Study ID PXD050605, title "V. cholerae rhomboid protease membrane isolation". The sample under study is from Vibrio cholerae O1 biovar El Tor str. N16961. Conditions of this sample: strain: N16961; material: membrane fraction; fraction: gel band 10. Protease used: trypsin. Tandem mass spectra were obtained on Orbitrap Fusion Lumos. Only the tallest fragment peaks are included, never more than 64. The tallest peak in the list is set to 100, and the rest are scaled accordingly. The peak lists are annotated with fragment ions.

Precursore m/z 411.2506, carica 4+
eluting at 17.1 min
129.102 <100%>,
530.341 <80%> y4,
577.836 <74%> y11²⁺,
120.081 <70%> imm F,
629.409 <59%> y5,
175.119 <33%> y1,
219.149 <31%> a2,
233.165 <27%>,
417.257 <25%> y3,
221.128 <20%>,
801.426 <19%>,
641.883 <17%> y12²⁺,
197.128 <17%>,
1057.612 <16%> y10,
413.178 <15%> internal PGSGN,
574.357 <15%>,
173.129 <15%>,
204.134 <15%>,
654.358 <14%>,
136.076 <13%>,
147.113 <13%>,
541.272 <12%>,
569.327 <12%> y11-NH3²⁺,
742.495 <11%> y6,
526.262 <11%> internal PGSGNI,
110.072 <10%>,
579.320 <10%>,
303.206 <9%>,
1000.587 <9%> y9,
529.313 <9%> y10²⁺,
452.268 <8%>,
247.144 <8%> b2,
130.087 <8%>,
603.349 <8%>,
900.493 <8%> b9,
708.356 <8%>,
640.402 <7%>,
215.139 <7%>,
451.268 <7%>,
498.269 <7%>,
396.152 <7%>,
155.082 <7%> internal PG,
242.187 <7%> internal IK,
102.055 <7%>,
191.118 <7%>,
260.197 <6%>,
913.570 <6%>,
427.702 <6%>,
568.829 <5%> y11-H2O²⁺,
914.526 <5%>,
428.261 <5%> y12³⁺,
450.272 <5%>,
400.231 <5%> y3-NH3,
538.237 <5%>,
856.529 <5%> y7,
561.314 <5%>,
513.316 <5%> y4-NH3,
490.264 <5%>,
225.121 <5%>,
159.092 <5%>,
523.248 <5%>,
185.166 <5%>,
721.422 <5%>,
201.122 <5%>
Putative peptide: VFIKPGSGNIVINKR
Est. probability: 99%
Elemental formula: C75H128N22O19 | Monoisotopic mass: 1640.9726 Da | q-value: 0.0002 | From protein: Small ribosomal subunit protein uS9 (rpsI, Q9KUF0) | Location: 19-33 | Protein's organism: Vibrio cholerae | Neutral mass: 1640.973 Da